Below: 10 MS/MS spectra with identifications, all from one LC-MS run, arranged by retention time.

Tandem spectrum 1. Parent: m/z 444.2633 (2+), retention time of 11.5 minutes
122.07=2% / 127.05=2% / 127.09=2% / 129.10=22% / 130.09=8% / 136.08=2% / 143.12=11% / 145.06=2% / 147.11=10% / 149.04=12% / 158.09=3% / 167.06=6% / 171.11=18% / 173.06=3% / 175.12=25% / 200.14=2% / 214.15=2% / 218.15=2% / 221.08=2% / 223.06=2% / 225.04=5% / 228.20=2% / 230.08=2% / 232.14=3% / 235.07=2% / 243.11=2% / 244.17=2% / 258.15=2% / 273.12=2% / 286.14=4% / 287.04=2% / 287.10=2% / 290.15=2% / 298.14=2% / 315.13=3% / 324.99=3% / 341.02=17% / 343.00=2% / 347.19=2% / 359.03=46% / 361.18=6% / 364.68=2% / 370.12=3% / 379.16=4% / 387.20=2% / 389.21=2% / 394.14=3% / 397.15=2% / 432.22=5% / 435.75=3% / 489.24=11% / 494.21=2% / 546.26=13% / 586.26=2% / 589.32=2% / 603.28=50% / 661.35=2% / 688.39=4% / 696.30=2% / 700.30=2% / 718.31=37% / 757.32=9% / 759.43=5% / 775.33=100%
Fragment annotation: 147.11 (y1+), 347.19 (y3+), 589.32 (y5+), 688.39 (y6+), 759.43 (y7+), 200.14 (b2+), 129.10 (y1-H2O+), 130.09 (y1-NH3+), 258.15 (y2-H2O+), 435.75 (parent-NH3++)
Proposed peptide: KAVIEAEK
Confidence: highly likely
Mods: none
Elemental formula: C39H70N10O13
Calculated mass: 886.5124 Da
Mass error: -0.4 ppm
Share of listed intensity explained: 12%
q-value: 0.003

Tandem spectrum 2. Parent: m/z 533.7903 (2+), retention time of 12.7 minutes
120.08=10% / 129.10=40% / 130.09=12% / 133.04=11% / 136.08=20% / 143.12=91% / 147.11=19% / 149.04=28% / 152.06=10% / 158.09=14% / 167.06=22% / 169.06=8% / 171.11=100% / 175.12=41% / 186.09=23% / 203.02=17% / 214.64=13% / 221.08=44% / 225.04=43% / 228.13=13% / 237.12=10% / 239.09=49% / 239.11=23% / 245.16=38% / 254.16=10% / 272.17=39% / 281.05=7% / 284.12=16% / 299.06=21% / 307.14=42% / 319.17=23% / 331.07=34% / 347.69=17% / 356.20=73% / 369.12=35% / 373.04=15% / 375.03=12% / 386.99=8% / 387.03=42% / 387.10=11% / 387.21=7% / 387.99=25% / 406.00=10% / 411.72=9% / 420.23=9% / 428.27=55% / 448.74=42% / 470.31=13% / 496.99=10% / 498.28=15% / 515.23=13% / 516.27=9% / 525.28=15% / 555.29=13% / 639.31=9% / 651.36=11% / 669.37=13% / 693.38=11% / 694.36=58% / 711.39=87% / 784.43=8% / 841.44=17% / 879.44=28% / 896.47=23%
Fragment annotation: 175.12 (y1+), 272.17 (y2+), 428.27 (y3+), 711.39 (y6+), 420.23 (y7++), 896.47 (y8+), 448.74 (y8++), 498.28 (y9++), 171.11 (b2+), 228.13 (b3+), 639.31 (b7+), 158.09 (y1-NH3+), 254.16 (y2-H2O+), 693.38 (y6-H2O+), 694.36 (y6-NH3+), 347.69 (y6-NH3++), 411.72 (y7-NH3++), 879.44 (y8-NH3+), 143.12 (a2+), 525.28 (parent-NH3++), 186.09 (GQ internal), 284.12 (PAD internal)
Proposed peptide: AVGQPADRPR
Confidence: almost certain
Mods: none
Elemental formula: C44H75N17O14
Calculated mass: 1065.5679 Da
Mass error: -1.8 ppm
Share of listed intensity explained: 45%
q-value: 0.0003

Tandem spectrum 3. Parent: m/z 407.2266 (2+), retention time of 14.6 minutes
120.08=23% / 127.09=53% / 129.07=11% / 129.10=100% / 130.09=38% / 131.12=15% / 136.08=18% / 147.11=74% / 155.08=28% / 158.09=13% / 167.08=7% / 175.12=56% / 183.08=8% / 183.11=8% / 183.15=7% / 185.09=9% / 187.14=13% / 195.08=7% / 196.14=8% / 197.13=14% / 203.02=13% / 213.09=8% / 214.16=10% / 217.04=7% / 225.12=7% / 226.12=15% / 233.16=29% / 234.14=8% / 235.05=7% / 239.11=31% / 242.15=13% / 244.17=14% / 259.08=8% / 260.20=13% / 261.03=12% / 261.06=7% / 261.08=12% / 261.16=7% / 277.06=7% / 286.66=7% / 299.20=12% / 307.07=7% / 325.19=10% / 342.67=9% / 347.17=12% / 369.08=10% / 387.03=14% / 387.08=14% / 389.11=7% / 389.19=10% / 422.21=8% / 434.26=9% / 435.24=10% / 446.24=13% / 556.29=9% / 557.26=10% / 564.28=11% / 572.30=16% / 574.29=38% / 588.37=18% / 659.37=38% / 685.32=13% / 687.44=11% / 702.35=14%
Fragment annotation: 147.11 (y1+), 234.14 (y2+), 434.26 (y4+), 659.37 (y6+), 155.08 (b2+), 129.10 (y1-H2O+), 130.09 (y1-NH3+), 127.09 (a2+), 325.19 (PQV internal)
Proposed peptide: GPPQVTSK
Confidence: highly likely
Mods: none
Elemental formula: C35H60N10O12
Calculated mass: 812.4392 Da
Mass error: -0.7 ppm
Share of listed intensity explained: 33%
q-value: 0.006

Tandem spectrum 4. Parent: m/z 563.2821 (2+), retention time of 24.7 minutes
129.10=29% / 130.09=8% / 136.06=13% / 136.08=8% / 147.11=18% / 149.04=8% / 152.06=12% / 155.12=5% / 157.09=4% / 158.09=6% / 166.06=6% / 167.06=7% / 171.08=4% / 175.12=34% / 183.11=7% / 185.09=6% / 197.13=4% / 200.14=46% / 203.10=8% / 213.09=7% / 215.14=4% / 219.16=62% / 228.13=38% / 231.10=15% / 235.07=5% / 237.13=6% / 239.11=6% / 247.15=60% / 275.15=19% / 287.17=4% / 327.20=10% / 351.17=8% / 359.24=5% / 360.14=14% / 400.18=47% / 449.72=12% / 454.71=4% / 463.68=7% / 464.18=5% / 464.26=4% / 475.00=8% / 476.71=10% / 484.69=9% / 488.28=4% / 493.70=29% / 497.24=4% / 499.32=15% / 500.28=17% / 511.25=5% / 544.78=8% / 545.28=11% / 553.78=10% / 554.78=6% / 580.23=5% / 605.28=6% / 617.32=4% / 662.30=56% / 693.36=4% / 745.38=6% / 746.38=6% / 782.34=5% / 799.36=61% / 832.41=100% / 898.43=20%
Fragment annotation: 175.12 (y1+), 605.28 (y5+), 662.30 (y6+), 799.36 (y7+), 400.18 (y7++), 898.43 (y8+), 449.72 (y8++), 228.13 (b2+), 327.20 (b3+), 464.26 (b4+), 158.09 (y1-NH3+), 782.34 (y7-NH3+), 200.14 (a2+)
Proposed peptide: NLVHGNVC(cam)GR
Confidence: almost certain
Mods: carbamidomethylation on C8
Elemental formula: C45H76N18O14S
Calculated mass: 1124.5509 Da
Mass error: -1.1 ppm
Share of listed intensity explained: 35%
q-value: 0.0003

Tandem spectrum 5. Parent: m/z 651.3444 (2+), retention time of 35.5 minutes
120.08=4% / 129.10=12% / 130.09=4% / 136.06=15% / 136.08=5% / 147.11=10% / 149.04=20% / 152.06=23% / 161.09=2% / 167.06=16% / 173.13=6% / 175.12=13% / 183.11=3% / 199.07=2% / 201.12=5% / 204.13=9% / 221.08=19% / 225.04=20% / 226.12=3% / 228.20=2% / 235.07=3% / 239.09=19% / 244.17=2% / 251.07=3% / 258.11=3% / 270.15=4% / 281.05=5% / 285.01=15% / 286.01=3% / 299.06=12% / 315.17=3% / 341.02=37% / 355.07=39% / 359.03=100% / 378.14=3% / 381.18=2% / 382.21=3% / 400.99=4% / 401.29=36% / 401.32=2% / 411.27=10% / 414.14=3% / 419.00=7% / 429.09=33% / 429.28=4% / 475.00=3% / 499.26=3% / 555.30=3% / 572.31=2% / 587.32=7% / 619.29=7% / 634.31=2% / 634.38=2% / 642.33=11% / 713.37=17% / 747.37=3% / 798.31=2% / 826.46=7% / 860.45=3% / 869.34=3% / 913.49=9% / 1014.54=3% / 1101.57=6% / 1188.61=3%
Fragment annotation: 175.12 (y1+), 555.30 (y5+), 642.33 (y6+), 713.37 (y7+), 826.46 (y8+), 913.49 (y9+), 1014.54 (y10+), 1101.57 (y11+), 1188.61 (y12+), 201.12 (b2+), 499.26 (y10-NH3++), 183.11 (b2-H2O+), 270.15 (b3-H2O+), 173.13 (a2+)
Proposed peptide: LSSTSLASGHSVR
Confidence: highly likely
Mods: none
Elemental formula: C53H92N18O20
Calculated mass: 1300.6735 Da
Mass error: +0.6 ppm
Share of listed intensity explained: 14%
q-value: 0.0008

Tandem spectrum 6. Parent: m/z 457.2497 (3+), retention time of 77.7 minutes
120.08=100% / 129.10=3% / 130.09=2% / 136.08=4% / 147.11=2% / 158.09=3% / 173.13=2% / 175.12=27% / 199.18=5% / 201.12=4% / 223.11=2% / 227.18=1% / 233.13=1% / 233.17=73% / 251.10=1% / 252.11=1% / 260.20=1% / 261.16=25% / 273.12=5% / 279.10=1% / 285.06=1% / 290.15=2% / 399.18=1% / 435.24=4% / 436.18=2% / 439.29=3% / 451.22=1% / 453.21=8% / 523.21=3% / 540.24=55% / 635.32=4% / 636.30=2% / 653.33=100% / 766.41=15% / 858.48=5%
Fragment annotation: 175.12 (y1+), 435.24 (y3+), 858.48 (y7+), 261.16 (b2+), 158.09 (y1-NH3+), 233.17 (a2+), 252.11 (NH internal), 399.18 (FNH internal), 120.08 (imm. F), 136.08 (imm. Y)
Proposed peptide: LFNHPNIVPYR
Confidence: highly likely
Mods: none
Elemental formula: C65H96N18O15
Calculated mass: 1368.7303 Da
Mass error: -2.2 ppm
Share of listed intensity explained: 52%
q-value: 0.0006

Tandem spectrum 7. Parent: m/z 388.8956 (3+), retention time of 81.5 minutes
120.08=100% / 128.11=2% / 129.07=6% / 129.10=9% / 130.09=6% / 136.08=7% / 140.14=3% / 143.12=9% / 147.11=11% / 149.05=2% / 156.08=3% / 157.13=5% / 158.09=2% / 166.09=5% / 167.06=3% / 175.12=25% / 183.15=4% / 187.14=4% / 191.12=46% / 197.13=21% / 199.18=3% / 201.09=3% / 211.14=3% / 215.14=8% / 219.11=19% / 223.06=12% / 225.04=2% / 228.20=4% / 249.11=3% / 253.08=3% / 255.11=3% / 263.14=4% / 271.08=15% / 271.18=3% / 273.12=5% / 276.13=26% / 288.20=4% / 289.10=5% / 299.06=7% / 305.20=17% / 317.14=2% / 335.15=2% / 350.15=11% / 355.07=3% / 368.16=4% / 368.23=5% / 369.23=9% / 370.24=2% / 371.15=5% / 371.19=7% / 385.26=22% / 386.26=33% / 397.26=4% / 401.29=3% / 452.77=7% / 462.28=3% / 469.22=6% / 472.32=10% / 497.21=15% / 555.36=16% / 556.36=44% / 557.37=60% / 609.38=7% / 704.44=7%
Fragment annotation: 175.12 (y1+), 288.20 (y2+), 401.29 (y3+), 472.32 (y4+), 609.38 (y5+), 305.20 (y5++), 397.26 (y7++), 158.09 (y1-NH3+), 271.18 (y2-NH3+), 452.77 (y8-H2O++), 215.14 (a2+)
Proposed peptide: EIEAIHAILR
Confidence: highly likely
Mods: none
Elemental formula: C52H89N15O15
Calculated mass: 1163.6663 Da
Mass error: -1.1 ppm
Share of listed intensity explained: 13%
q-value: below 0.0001

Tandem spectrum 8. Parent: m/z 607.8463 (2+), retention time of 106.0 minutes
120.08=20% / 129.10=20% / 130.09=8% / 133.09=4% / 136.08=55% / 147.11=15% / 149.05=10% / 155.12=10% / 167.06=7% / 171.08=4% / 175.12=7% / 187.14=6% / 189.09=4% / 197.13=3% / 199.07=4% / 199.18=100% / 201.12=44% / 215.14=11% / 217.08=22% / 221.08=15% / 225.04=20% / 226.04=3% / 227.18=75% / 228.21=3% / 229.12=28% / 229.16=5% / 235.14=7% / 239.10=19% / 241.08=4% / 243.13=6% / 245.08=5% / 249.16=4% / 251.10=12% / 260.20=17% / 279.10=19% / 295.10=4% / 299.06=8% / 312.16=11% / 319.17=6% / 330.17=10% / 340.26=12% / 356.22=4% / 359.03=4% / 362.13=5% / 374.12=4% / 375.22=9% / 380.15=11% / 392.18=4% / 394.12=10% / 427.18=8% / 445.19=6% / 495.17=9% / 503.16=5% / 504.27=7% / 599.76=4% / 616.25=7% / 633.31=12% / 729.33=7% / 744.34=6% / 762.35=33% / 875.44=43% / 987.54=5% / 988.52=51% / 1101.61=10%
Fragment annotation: 147.11 (y1+), 260.20 (y2+), 375.22 (y3+), 504.27 (y4+), 633.31 (y5+), 762.35 (y6+), 875.44 (y7+), 988.52 (y8+), 1101.61 (y9+), 227.18 (b2+), 340.26 (b3+), 129.10 (y1-H2O+), 130.09 (y1-NH3+), 744.34 (y6-H2O+), 199.18 (a2+), 201.12 (DL-CO internal), 215.14 (LE-CO internal), 217.08 (ED-CO internal), 229.12 (DL internal), 243.13 (LE internal), 245.08 (ED internal), 356.22 (LLE internal), 374.12 (EED internal), 503.16 (EEED internal)
Proposed peptide: LLLLEEEDLK
Confidence: almost certain
Mods: none
Elemental formula: C55H95N11O19
Calculated mass: 1213.6806 Da
Mass error: -2.1 ppm
Share of listed intensity explained: 60%
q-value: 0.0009

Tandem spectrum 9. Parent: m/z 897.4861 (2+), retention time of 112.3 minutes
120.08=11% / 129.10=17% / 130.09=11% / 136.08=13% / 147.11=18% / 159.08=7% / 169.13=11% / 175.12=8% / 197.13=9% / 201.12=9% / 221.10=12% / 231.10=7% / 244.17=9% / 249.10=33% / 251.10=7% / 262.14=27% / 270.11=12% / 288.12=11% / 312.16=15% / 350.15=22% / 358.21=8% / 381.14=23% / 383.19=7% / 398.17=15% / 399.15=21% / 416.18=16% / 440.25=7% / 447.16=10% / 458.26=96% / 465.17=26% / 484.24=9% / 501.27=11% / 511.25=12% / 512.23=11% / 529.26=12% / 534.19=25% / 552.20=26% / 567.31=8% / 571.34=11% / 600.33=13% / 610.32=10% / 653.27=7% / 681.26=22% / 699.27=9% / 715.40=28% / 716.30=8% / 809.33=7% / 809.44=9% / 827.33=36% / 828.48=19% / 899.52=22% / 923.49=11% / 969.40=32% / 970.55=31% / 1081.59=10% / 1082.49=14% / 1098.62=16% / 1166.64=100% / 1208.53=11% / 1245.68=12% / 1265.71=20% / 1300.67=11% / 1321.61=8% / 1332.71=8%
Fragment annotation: 147.11 (y1+), 244.17 (y2+), 358.21 (y3+), 600.33 (y5+), 1166.64 (y11+), 1265.71 (y12+), 416.18 (b4+), 529.26 (b5+), 129.10 (y1-H2O+), 130.09 (y1-NH3+), 270.11 (b3-NH3+), 398.17 (b4-H2O+), 399.15 (b4-NH3+), 511.25 (b5-H2O+), 512.23 (b5-NH3+), 610.32 (b6-H2O+), 501.27 (a5+), 288.12 (GTE internal), 383.19 (PVGE internal), 567.31 (PVGEAL internal)
Proposed peptide: QGTEIVPVGEALLENPK
Confidence: highly likely
Mods: none
Elemental formula: C79H132N20O27
Calculated mass: 1792.9571 Da
Mass error: +0.3 ppm
Share of listed intensity explained: 31%
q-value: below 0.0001

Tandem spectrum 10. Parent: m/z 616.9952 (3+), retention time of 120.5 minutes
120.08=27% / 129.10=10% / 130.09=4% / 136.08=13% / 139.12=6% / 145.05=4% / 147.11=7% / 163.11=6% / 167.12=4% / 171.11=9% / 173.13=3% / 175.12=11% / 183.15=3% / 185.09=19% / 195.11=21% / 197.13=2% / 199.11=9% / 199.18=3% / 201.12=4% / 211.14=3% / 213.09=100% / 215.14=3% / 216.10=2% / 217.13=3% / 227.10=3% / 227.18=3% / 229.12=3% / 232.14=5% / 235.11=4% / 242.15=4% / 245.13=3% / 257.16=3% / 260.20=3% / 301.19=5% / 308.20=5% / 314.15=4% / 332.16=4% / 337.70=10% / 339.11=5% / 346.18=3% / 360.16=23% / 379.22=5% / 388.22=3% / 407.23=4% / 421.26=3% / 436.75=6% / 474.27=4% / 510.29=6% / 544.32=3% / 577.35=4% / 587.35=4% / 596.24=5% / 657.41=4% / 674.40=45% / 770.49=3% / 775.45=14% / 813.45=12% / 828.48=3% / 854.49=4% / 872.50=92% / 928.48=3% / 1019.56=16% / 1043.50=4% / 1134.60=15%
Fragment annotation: 175.12 (y1+), 544.32 (y4+), 657.41 (y5+), 770.49 (y6+), 216.10 (b2+)
Proposed peptide: QSM(ox)QLM(ox)LSQLIQQLR
Confidence: highly likely
Mods: oxidation on M3 and oxidation on M6
Elemental formula: C77H137N23O25S2
Calculated mass: 1847.9597 Da
Mass error: +2.2 ppm
Share of listed intensity explained: 4%
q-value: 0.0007

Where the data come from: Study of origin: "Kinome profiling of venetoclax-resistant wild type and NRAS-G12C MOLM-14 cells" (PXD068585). Biological source: Homo sapiens. The study asks how acute myeloid leukemia cells become resistant to venetoclax and gilteritinib, with RAS pathway stimulation as the suspected cause. Kinome profiling by multiplexed kinase inhibitor bead enrichment compared MOLM-14 cells with wild type or G12C-mutant NRAS, either treatment-naive or venetoclax resistant. Experimental condition: strain: MOLM-14; material: cells; genotype: NRAS G12C; extract: multiplexed kinase inhibitor bead enrichment. Digested with trypsin. Acquisition: HCD on Q Exactive HF.